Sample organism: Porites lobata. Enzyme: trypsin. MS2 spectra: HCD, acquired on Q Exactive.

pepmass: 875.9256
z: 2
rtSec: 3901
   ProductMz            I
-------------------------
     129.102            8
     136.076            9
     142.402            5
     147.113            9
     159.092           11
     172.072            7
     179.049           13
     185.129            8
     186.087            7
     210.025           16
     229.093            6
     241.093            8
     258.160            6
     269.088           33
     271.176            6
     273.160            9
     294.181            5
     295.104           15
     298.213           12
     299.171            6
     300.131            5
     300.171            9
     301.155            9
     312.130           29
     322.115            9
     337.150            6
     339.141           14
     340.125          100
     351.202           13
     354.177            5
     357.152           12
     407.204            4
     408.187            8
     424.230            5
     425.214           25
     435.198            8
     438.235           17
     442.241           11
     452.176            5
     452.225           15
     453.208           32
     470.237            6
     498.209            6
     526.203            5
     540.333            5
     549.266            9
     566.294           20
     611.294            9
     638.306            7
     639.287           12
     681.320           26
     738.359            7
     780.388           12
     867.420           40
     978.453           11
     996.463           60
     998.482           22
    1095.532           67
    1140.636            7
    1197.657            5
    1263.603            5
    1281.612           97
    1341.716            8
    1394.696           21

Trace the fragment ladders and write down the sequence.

The precursor at m/z 875.9256, charge 2+, has a neutral mass of 1749.837 Da.

y ions in order from the C-terminus, measured from water plus a proton (19.018):
y1 147.113: +128.095 = K
y2 294.181: +147.068 = F
y3 351.202: +57.021 = G
y4 438.235: +87.033 = S
y5 566.294: +128.059 = Q
y6 681.320: +115.026 = D
y7 780.388: +99.068 = V
y8 867.420: +87.032 = S
y9 996.463: +129.043 = E
y10 1095.532: +99.069 = V
y11 1281.612: +186.080 = W
y12 1394.696: +113.084 = L/I
Beyond the last y ion, up to the whole peptide (MH+): 356.15 = a gap, not read here

b fragments, read from the N-terminus, starting with one proton (1.007):
b2 172.072: +171.065 = a gap that fits G + N (order open)
b3 229.093: +57.021 = G
b(n) 357.152: +128.059 = a gap that fits Q, or A + G (order open)
b(n) 470.237: +113.085 = L/I

Result: {171.065}G{128.059}LWVESVDQSGFK, incomplete where a mass is shown. Mass does not tell L from I, so L stands for either.

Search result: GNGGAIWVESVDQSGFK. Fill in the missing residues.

- GN: calculated 171.064, observed 171.065
- GA: calculated 128.059, observed 128.059
Its calculated mass is 1749.832 Da, and the precursor gives 1749.837.

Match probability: 98%
Peak annotations:
mz,ion
147.113,y(1)
294.181,y(2)
351.202,y(3)
438.235,y(4)
566.294,y(5)
681.320,y(6)
780.388,y(7)
867.420,y(8)
996.463,y(9)
1095.532,y(10)
1281.612,y(11)
1394.696,y(12)
172.072,b(2)
229.093,b(3)
357.152,b(5)
470.237,b(6)
129.102,y(1)-H2O
549.266,y(5)-NH3
978.453,y(9)-H2O
1263.603,y(11)-H2O
269.088,b(4)-NH3
339.141,b(5)-H2O
340.125,b(5)-NH3
452.225,b(6)-H2O
453.208,b(6)-NH3
638.306,b(7)-H2O
639.287,b(7)-NH3
738.359,b(8)-NH3
442.241,a(6)
185.129,int. AI
186.087,int. GGA
299.171,int. GGAI
300.131,int. NGGA
300.171,int. IW
159.092,immonium W